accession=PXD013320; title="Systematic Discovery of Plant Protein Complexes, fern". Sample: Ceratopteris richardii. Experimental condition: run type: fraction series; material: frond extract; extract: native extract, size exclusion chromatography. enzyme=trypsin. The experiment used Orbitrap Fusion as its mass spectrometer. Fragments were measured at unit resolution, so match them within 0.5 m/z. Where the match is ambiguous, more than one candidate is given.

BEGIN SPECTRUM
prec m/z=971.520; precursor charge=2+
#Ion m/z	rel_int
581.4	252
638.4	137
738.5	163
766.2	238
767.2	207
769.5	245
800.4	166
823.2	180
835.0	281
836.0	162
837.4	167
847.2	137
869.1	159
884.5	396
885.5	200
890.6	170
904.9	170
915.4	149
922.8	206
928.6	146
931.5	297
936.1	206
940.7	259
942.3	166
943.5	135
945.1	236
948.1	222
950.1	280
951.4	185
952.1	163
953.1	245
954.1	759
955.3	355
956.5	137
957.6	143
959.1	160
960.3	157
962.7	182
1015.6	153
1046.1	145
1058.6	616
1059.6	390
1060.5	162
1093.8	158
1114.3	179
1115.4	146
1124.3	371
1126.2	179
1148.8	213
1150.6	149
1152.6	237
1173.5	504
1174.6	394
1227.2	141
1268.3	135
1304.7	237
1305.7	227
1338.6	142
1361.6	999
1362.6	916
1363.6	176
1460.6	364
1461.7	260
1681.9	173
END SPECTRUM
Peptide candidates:
1. IALALVGMDPTQQTQIDK (90%)
Chemical formula: C84H144N22O28S; Bond coverage: 7 of 17; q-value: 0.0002; Order not shown by the fragments: I1-L3, A4-L5, P10-Q13, T14-K18
Fragment ions: 1361.6: y(12), 1362.6: y(12)+i, 1058.6: y(9), 1173.5: y(10), 884.5: b(9), 1174.6: y(10)+i, 1059.6: y(9)+i, 1460.6: y(13), 1461.7: y(13)+i, 581.4: b(6), 769.5: b(8), 1304.7: y(11), 1305.7: y(11)+i, 885.5: b(9)+i, 962.7: prec-H2O^2, 823.2: y(15)^2, 1338.6: b(13), 638.4: b(7)